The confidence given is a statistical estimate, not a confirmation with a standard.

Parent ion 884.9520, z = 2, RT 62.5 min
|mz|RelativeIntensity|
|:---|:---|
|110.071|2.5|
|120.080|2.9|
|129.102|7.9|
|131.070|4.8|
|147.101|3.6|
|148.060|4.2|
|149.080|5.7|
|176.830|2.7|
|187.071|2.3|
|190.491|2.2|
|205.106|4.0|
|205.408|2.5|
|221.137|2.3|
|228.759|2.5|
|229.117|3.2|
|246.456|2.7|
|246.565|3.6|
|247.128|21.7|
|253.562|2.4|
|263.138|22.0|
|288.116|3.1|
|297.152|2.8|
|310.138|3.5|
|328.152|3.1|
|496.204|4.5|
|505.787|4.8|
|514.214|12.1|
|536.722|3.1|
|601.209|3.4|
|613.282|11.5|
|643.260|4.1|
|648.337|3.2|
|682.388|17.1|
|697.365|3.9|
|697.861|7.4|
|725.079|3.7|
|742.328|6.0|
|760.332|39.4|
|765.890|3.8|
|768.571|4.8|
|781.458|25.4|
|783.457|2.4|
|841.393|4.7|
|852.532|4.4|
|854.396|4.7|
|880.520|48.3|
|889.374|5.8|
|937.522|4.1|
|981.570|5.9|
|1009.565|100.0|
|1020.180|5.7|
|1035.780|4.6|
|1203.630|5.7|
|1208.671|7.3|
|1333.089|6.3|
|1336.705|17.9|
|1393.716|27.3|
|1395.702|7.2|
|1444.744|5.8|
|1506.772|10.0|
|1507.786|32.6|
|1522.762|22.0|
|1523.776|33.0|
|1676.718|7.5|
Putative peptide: DRLPSIVVEPTEGEVE, confident
PTMs: none
Chemical formula: C76H125N19O29
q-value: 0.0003
Protein match: Protein LBH (LBH, A5PJU8)
Location: 59-74
Assignments: 148.060 is y1, 247.128 is y2, 760.332 is y7, 889.374 is y8, 682.388 is b6, 781.458 is b7, 880.520 is b8, 1009.565 is b9, 1336.705 is b12, 1393.716 is b13, 697.365 is b13²⁺, 1522.762 is b14, 229.117 is y2-H2O, 742.328 is y7-H2O, 852.532 is a8, 981.570 is a9, 187.071 is int. EG, 288.116 is int. TEG, 310.138 is int. EPT-H2O, 328.152 is int. EPT, 514.214 is int. PTEGE, 613.282 is int. PTEGEV, 1523.776 is b14 M+1

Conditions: Source organism: Bos taurus. Data were acquired on peptides that had not been treated with a protease.